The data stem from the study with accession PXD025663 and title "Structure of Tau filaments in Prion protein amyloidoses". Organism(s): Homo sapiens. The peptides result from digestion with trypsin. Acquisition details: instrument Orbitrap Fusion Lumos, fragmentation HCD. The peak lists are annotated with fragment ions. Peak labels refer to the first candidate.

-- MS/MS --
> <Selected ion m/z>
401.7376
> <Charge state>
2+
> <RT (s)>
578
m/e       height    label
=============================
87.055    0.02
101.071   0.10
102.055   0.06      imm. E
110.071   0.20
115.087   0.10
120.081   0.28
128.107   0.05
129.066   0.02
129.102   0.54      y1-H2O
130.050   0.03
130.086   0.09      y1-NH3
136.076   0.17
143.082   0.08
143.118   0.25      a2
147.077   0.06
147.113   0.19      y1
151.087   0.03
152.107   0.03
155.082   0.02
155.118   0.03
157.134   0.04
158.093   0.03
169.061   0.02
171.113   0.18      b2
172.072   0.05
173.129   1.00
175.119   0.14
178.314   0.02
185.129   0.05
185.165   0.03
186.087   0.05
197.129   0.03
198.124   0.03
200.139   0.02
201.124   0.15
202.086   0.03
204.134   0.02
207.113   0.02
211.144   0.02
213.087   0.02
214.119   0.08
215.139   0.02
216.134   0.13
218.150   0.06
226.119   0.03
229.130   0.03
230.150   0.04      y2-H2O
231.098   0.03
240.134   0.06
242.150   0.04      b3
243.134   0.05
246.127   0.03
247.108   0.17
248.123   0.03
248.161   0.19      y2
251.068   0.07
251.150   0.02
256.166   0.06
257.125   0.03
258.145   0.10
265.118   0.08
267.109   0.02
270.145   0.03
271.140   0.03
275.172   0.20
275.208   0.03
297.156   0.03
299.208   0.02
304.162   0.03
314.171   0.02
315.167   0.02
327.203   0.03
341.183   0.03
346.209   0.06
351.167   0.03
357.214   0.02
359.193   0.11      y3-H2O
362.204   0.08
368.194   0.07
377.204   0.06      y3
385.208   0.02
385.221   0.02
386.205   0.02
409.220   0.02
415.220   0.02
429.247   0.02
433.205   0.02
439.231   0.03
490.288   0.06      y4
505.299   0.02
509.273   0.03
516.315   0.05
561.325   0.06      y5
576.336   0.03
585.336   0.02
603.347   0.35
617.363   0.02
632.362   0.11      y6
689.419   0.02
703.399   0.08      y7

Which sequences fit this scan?
VAAALETK
Confidence: almost certain, 99%
Likely also present: AANGVVLATEKK, 3+, precursor 400.90. Ions: b2 143.082, b3 257.125, y2 275.208, y4 505.299, y5 576.336, y6 689.419